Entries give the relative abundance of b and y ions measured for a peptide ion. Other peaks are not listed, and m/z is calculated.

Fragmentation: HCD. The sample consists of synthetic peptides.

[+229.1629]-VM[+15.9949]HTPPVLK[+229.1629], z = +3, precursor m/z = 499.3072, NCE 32
307.170, 140 = b3++ | 329.239, 30 = b1 | 343.244, 210 = y4++ | 357.694, 150 = b4++ | 376.276, 150 = y1 | 391.771, 1000 = y5++ | 406.220, 30 = b5++ | 476.274, 60 = b2
489.360, 250 = y2 | 588.428, 110 = y3 | 613.333, 120 = b3 | 685.481, 330 = y4 | 714.381, 190 = b4 | 782.534, 220 = y5

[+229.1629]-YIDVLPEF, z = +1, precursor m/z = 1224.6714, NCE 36
392.182, 20 = y3 | 393.234, 150 = b1 | 506.318, 60 = b2 | 621.345, 1000 = b3 | 720.413, 210 = b4 | 833.497, 50 = b5

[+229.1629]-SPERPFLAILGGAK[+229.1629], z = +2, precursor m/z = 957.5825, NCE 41
317.202, 970 = b1 | 376.276, 1000 = y1 | 447.313, 290 = y2 | 504.334, 350 = y3 | 543.298, 350 = b3 | 561.356, 710 = y4 | 564.324, 80 = b8++ | 620.866, 80 = b9++
674.440, 570 = y5 | 686.437, 210 = y11++ | 699.399, 300 = b4 | 787.524, 230 = y6 | 799.485, 130 = y13++ | 858.561, 260 = y7 | 971.645, 70 = y8 | 1127.641, 100 = b8
1215.766, 240 = y10 | 1240.725, 90 = b9

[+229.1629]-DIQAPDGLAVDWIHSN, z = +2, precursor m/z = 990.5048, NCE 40
133.061, 20 = y1 | 220.093, 80 = y2 | 345.197, 670 = b1 | 357.152, 470 = y3 | 458.281, 380 = b2 | 470.236, 40 = y4 | 586.340, 990 = b3 | 657.377, 1000 = b4
754.430, 10 = b5 | 869.457, 260 = b6 | 926.478, 390 = b7 | 1039.562, 170 = b8 | 1110.599, 130 = b9 | 1209.668, 30 = b10 | 1324.695, 160 = b11

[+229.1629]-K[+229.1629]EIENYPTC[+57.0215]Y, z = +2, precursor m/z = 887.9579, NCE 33
182.081, 20 = y1 | 342.112, 720 = y2 | 443.159, 110 = y3 | 536.824, 1000 = b5++ | 540.212, 650 = y4 | 587.428, 100 = b1 | 618.355, 920 = b6++ | 666.882, 150 = b7++
703.276, 80 = y5 | 716.471, 130 = b2 | 717.406, 200 = b8++ | 797.421, 80 = b9++ | 829.555, 80 = b3 | 958.597, 130 = b4 | 1072.640, 360 = b5 | 1235.704, 260 = b6
1433.804, 20 = b8

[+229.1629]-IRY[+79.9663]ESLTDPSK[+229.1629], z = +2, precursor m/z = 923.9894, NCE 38
343.254, 30 = b1 | 376.276, 170 = y1 | 463.308, 40 = y2 | 499.355, 40 = b2 | 560.361, 1000 = y3 | 644.313, 30 = b8++ | 675.387, 20 = y4 | 776.435, 10 = y5
871.428, 30 = b4 | 976.551, 20 = y7 | 1071.544, 20 = b6 | 1172.591, 30 = b7 | 1287.618, 530 = b8

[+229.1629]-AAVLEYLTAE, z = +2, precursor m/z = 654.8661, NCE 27
148.060, 130 = y1 | 219.098, 190 = y2 | 320.145, 130 = y3 | 433.229, 30 = y4 | 471.313, 70 = b3 | 584.397, 140 = b4 | 713.440, 1000 = b5 | 876.503, 950 = b6
989.587, 510 = b7 | 1090.635, 200 = b8

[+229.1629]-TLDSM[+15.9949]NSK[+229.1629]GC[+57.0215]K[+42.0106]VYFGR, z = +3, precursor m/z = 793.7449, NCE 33
175.119, 270 = y1 | 232.140, 140 = y2 | 331.218, 320 = b1 | 379.209, 130 = y3 | 444.302, 150 = b2 | 542.272, 200 = y4 | 559.329, 1000 = b3 | 641.341, 90 = y5
646.361, 90 = b4 | 676.368, 90 = b8++ | 693.382, 140 = y9++ | 704.879, 20 = b9++ | 736.898, 140 = y10++ | 784.894, 80 = b10++ | 811.446, 320 = y6 | 867.437, 30 = y12++
869.947, 270 = b11++ | 910.953, 220 = y13++ | 919.481, 120 = b12++ | 968.466, 30 = y14++ | 971.477, 40 = y7 | 994.471, 30 = b7 | 1001.013, 60 = b13++ | 1025.008, 40 = y15++
1028.498, 150 = y8 | 1103.058, 90 = b15++

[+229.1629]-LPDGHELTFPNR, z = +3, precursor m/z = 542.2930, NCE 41
175.119, 210 = y1 | 289.162, 20 = y2 | 343.254, 510 = b1 | 375.211, 220 = b5++ | 386.215, 240 = y3 | 439.732, 170 = b6++ | 440.307, 20 = b2 | 496.274, 20 = b7++
533.283, 150 = y4 | 555.334, 510 = b3 | 612.355, 1000 = b4 | 634.331, 290 = y5 | 747.415, 280 = y6 | 749.414, 80 = b5 | 876.457, 180 = y7 | 878.457, 40 = b6

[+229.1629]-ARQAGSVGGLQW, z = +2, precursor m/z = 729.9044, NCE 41
205.097, 190 = y1 | 301.207, 90 = b1 | 333.156, 30 = y2 | 400.732, 210 = b6++ | 450.267, 120 = b7++ | 457.308, 160 = b2 | 478.777, 570 = b8++ | 507.288, 1000 = b9++
563.830, 150 = b10++ | 585.367, 50 = b3 | 627.859, 90 = b11++ | 656.404, 20 = b4 | 713.426, 70 = b5 | 800.458, 200 = b6 | 899.526, 80 = b7 | 956.547, 170 = b8
1013.569, 710 = b9 | 1126.653, 130 = b10 | 1254.712, 40 = b11